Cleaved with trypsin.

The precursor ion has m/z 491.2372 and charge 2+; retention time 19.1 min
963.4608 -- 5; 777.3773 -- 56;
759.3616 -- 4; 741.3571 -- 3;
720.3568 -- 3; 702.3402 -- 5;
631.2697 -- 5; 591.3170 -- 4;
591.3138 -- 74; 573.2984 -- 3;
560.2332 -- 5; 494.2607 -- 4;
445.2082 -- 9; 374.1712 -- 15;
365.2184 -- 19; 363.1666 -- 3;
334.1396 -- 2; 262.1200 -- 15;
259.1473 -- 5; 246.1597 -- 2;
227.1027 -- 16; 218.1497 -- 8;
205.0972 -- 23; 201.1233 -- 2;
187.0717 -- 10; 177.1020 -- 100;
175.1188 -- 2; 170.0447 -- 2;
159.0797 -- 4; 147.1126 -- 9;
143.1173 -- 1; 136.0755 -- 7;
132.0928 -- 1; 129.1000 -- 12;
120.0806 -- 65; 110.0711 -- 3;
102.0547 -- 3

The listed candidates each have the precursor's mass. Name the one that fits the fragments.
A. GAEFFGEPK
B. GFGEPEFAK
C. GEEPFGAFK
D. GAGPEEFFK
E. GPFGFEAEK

GFGEPEFAK, choice B. Matched ions (b and y): 1 for A, 9 for B, 4 for C, 1 for D and 1 for E.

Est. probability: 0.99
Matched peaks: 102.0547 [imm E], 120.0806 [imm F], 147.1126 [y(1)], 177.1020 [a(2)], 187.0717 [int. GE], 201.1233 [y(2)-NH3], 205.0972 [b(2)], 218.1497 [y(2)], 227.1027 [int. EP], 262.1200 [b(3)], 334.1396 [int. FGE], 365.2184 [y(3)], 374.1712 [int. PEF], 445.2082 [int. PEFA], 494.2607 [y(4)], 573.2984 [y(5)-H2O], 591.3138 [y(5)], 702.3402 [y(6)-H2O], 720.3568 [y(6)], 759.3616 [y(7)-H2O], 777.3773 [y(7)]